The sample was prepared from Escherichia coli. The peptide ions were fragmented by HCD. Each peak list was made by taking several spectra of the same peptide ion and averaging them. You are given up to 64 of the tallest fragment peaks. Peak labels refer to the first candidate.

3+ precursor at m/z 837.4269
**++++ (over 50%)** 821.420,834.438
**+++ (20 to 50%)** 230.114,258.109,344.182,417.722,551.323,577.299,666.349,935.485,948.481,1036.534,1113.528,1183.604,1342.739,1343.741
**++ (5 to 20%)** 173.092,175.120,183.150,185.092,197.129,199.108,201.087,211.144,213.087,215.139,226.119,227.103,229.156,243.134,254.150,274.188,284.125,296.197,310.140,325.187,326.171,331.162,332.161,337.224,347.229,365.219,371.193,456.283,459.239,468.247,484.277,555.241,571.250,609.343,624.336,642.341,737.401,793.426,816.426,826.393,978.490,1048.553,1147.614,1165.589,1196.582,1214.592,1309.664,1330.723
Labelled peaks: 347.229 [y3 +TVK]; 551.323 [y5 +GF]; 666.349 [y6 +N[Deamidated]]; 834.438 [y8 +PA]; 417.722 [y8++]; 935.485 [y9 +T]; 468.247 [y9++]; 1036.534 [y10 +T]; 1183.604 [y11 +F]; 201.087 [b2 +AE]; 258.109 [b3 +G]; 371.193 [b4 +I]; 484.277 [b5 +L]; 642.341 [b7 +GT]; 1214.592 [b13]; 229.156 [y2-NH3]; 816.426 [y8-H2O]; 459.239 [y9-H2O++]; 1165.589 [y11-H2O]; 624.336 [b7-H2O]; 1196.582 [b13-H2O]; 1309.664 [b14-H2O]; 173.092 [a2]; 230.114 [a3]; 456.283 [a5]; 197.129 [internal TI-H2O]; 199.108 [internal TP]; 215.139 [internal TI]; 284.125 [internal PAN[Deamidated]]
Putative IDs:
1. AEGILGTIAGDDTIFTTPAN[Deamidated]GFTVK, 0.99
Modifications: deamidation on N20; Calculated monoisotopic mass: 2509.2588 Da; Explained intensity: 50%; Cleavages seen: 13 of 24; Taxon: Escherichia coli